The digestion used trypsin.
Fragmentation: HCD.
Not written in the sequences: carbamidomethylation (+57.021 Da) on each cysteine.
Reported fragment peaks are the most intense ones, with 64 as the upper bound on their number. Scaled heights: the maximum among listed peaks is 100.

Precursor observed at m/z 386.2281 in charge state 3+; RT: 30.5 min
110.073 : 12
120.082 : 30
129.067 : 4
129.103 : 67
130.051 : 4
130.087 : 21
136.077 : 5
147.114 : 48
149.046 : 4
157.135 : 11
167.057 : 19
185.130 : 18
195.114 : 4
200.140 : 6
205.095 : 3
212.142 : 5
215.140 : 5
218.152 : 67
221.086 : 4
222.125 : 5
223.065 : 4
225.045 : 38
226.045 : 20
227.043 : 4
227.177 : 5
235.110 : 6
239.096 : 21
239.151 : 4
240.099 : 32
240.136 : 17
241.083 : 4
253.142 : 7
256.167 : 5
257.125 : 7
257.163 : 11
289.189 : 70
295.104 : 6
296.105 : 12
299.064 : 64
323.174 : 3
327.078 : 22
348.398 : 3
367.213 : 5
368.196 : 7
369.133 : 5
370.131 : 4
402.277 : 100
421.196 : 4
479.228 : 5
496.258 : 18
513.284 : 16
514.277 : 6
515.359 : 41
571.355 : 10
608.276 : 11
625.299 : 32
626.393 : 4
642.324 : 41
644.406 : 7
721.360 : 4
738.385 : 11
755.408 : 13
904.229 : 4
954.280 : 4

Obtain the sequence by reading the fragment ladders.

Precursor m/z 386.2281 at 3+ works out to 1155.662 Da neutral mass.

Stepping through the y ions from the C-terminus, beginning from water plus a proton (19.018):
y1 147.114: +128.096 = K
y2 218.152: +71.038 = A
y3 289.189: +71.037 = A
y4 402.277: +113.088 = L/I
y5 515.359: +113.082 = L/I
y6 644.406: +129.047 = E
Remainder from the last y ion to MH+: 512.26 = a gap of unknown composition

b-ion series, N-terminus onward, starting at 1.007 (a proton):
b2 257.163: +256.156 = a gap that fits K + Q (order open)
b4 513.284: +256.121 = perhaps Q + Q
b5 642.324: +129.040 = E
b6 755.408: +113.084 = L/I

That gives [256.156 Da][256.121 Da]ELLAAK; these steps do not settle the rest. L is written for L/I.

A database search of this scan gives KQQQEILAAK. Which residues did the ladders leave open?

KQ accounts for the 256.156 gap (calc. 256.154).
QQ accounts for the 256.121 gap (calc. 256.117).
Its calculated mass is 1155.661 Da, and the precursor gives 1155.662.

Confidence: 99%
Identified fragments: 120.082 = b2-H2O++ | 129.103 = y1-H2O | 130.087 = y1-NH3 | 147.114 = y1 | 157.135 = int(LA-CO) | 185.130 = int(LA) | 200.140 = y2-H2O | 218.152 = y2 | 227.177 = int(IL) | 239.151 = b2-H2O | 240.136 = b2-NH3 | 256.167 = int(LAA) | 257.125 = int(QQ) | 257.163 = b2 | 289.189 = y3 | 367.213 = b3-H2O | 368.196 = b3-NH3 | 402.277 = y4 | 496.258 = b4-NH3 | 513.284 = b4 | 515.359 = y5 | 625.299 = b5-NH3 | 626.393 = y6-H2O | 642.324 = b5 | 644.406 = y6 | 738.385 = b6-NH3 | 755.408 = b6